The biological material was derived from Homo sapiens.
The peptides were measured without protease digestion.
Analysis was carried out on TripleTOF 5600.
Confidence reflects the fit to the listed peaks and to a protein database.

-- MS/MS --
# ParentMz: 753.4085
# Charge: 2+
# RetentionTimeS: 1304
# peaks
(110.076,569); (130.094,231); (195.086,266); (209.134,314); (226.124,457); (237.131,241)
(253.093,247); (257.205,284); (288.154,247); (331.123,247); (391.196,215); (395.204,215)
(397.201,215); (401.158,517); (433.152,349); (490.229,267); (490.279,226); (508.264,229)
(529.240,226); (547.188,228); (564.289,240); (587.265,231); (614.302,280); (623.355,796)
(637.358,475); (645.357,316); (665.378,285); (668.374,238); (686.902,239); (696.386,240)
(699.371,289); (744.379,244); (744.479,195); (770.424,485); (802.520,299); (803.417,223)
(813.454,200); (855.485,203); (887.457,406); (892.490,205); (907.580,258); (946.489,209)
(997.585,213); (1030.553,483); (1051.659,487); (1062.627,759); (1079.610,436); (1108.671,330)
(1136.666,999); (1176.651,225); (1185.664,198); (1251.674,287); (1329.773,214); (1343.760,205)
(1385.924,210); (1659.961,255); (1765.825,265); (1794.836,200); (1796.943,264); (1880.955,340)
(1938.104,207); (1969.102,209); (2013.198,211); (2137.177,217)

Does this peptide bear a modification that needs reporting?
No.

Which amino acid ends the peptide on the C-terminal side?
Aspartate, D.

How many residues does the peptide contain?
Number of residues: 14.

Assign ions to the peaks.
892.49 y8, 1062.63 y10 +GI, 645.36 y12 2+ +NL, 331.12 b3 +TDN, 614.30 b6 +LGI, 770.42 b7 +R, 1079.61 b10 +IPV, 1136.67 b11 +G, 637.36 b12 2+ +H, 686.90 b13 2+ +V, 508.26 y5-H2O, 744.38 prec-H2O 2+, 490.28 int. PVGHV

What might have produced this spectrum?
TDNLGIRIPVGHVD
ID confidence: almost certain

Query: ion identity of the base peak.
The signal at m/z 1136.666 corresponds to b11, namely the first 11 residues (TDNLGIRIPVG), charge 1+.

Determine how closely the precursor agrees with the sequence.
From the calculated m/z, 753.4072, an error of +1.8 ppm follows.

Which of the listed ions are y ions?
y8, y10 and y12.